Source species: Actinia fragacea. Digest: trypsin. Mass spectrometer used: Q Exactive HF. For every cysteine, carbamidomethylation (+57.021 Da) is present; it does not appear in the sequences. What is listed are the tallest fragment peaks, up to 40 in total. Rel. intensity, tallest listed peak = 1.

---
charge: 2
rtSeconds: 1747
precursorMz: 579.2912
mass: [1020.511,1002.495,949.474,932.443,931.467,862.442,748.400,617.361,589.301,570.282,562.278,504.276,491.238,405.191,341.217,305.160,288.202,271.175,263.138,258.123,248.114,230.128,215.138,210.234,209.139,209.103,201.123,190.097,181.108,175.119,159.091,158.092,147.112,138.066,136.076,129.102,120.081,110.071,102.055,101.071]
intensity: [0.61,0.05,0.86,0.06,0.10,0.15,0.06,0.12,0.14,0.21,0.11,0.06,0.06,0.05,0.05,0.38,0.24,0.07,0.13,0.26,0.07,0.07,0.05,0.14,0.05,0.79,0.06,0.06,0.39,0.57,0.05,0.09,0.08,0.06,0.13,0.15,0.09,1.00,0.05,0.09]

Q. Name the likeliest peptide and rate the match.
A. HASNMLSELR - confident

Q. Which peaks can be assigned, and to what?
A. y1 175.119 | y2 288.202 | y4 504.276 | y5 617.361 | y6 748.400 | y7 862.442 | y8 949.474 | y9 1020.511 | b2 209.103 | y1-NH3 158.092 | y2-NH3 271.175 | y8-H2O 931.467 | y8-NH3 932.443 | y9-H2O 1002.495 | a2 181.108 | parent-H2O 2+ 570.282 | internal LS 201.123 | immonium E 102.055 | immonium H 110.071

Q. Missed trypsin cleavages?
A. Zero missed sites.

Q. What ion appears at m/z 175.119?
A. The peak at m/z 175.119 belongs to y1, i.e. the last residue (R), charge 1+.

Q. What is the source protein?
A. Vacuolar protein sorting-associated protein 35 (LOC116306444, A0A6P8IYX6, Actinia tenebrosa), residues 45 to 54.

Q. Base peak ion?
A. That's immonium H at m/z 110.071, in other words the immonium ion of histidine.